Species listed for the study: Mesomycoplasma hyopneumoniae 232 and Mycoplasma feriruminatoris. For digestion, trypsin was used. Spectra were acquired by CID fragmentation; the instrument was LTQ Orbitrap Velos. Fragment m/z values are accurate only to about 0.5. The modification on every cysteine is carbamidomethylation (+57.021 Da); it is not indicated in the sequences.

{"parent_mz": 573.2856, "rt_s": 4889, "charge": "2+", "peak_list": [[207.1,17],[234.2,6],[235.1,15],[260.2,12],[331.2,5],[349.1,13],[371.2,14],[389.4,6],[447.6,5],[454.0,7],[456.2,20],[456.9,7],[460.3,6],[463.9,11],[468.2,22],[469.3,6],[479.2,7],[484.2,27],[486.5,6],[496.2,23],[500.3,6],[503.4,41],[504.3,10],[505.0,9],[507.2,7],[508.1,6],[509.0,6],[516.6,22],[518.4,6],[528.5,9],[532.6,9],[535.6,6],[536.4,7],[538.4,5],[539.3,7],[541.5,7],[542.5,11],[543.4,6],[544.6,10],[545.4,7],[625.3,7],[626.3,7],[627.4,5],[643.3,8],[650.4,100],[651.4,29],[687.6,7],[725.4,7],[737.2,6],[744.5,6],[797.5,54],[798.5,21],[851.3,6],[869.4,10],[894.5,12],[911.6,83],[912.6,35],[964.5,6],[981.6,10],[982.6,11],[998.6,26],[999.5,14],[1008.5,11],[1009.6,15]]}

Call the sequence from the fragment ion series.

The 2+ precursor at m/z 573.2856 corresponds to a neutral mass of 1144.557 Da.

The y-ion series, read from the C-terminus, with a start of 19.018 (water plus a proton):
y2 260.2: +241.2 = a mass that would fit K/Q + L/I
y3 389.4: +129.2 = E
y4 503.4: +114.0 = N
y5 650.4: +147.0 = F
y6 797.5: +147.1 = F
y7 911.6: +114.1 = N
y8 998.6: +87.0 = S
Intact peptide (MH+) less the final y ion: 147.0 = F

Here is the b series, read from the N-terminus and starting from a proton (1.007):
b2 235.1: +234.1 = a mass that would fit A + Y, or F + S, or H + P, or M(+15.99) + S
b3 349.1: +114.0 = N
b4 496.2: +147.1 = F
b5 643.3: +147.1 = F
b 999.5: +356.2 = a gap, not read here
From the end of the b ladder to the whole peptide (MH+, less water): 128.1 = K/Q

From b 999.5, y 260.2 and the neutral mass: 113.1 = L/I

The matching sequence is FSNFFNEIK, which has a calculated mass of 1144.555 Da. The steps do not tell L from I or K from Q, so the letters chosen there are not shown by the ladders.

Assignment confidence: 99%
Fragment assignments: y2 +IK (260.2), y3 +E (389.4), y4 +N (503.4), y5 +F (650.4), y6 +F (797.5), y7 +N (911.6), y8 +S (998.6), b2 +FS (235.1), b3 +N (349.1), b4 +F (496.2), b5 +F (643.3), b8 +NEI (999.5), y3-H2O (371.2), y7-NH3 (894.5), b3-H2O (331.2), b4-NH3 (479.2), b5-H2O (625.3), b7-NH3 (869.4), b8-NH3 (982.6), a2 (207.1), y8-NH3 or b8-H2O (981.6), y4 iso1 (504.3), y5 iso1 (651.4), y6 iso1 (798.5), y7 iso1 (912.6)